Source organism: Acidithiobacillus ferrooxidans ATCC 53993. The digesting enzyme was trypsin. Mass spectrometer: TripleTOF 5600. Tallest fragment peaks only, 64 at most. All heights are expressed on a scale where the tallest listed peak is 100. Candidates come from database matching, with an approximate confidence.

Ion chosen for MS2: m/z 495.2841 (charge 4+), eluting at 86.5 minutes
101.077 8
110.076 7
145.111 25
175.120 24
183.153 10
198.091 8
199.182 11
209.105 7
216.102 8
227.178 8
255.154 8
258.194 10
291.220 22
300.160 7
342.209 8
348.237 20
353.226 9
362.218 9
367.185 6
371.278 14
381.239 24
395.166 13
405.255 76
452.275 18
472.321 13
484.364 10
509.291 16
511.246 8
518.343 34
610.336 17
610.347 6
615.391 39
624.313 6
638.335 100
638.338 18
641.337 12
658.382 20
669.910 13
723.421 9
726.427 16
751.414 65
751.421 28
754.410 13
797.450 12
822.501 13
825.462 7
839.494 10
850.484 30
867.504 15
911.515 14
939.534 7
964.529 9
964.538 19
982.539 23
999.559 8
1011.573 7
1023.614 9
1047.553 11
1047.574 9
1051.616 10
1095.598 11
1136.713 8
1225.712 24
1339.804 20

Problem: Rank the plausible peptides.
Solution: [iTRAQ4plex]-VHAGELVNTVAQPLGGK[iTRAQ4plex]
Confidence: 99%
Other candidates: n/a

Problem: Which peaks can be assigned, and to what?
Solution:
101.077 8 ?
110.076 7 ?
145.111 25 ?
175.120 24 ?
183.153 10 ?
198.091 8 ?
199.182 11 ?
209.105 7 ?
216.102 8 ?
227.178 8 ?
255.154 8 b4++
258.194 10 ?
291.220 22 y1
300.160 7 ?
342.209 8 ?
348.237 20 y2
353.226 9 ?
362.218 9 ?
367.185 6 ?
371.278 14 ?
381.239 24 b2
395.166 13 internal HAGE
405.255 76 y3
452.275 18 b3
472.321 13 ?
484.364 10 ?
509.291 16 b4
511.246 8 ?
518.343 34 y4
610.336 17 ?
610.347 6 a5
615.391 39 y5
624.313 6 ?
638.335 100 ?
638.338 18 b5
641.337 12 ?
658.382 20 ?
669.910 13 ?
723.421 9 ?
726.427 16 y6-NH3
751.414 65 ?
751.421 28 b6
754.410 13 ?
797.450 12 y7-NH3
822.501 13 a7
825.462 7 ?
839.494 10 ?
850.484 30 b7
867.504 15 ?
911.515 14 ?
939.534 7 ?
964.529 9 b8
964.538 19 ?
982.539 23 ?
999.559 8 ?
1011.573 7 ?
1023.614 9 ?
1047.553 11 ?
1047.574 9 b9-H2O
1051.616 10 ?
1095.598 11 ?
1136.713 8 ?
1225.712 24 ?
1339.804 20 ?

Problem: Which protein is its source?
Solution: Alanine--tRNA ligase (alaS, A0A2W1KHL8), residues 827 to 843.

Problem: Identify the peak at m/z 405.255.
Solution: That's y3 at m/z 405.255, in other words the last 3 residues (GGK), charge 1+.

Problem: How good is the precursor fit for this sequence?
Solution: The calculated m/z comes out at 495.2886, for an error of -9.0 ppm.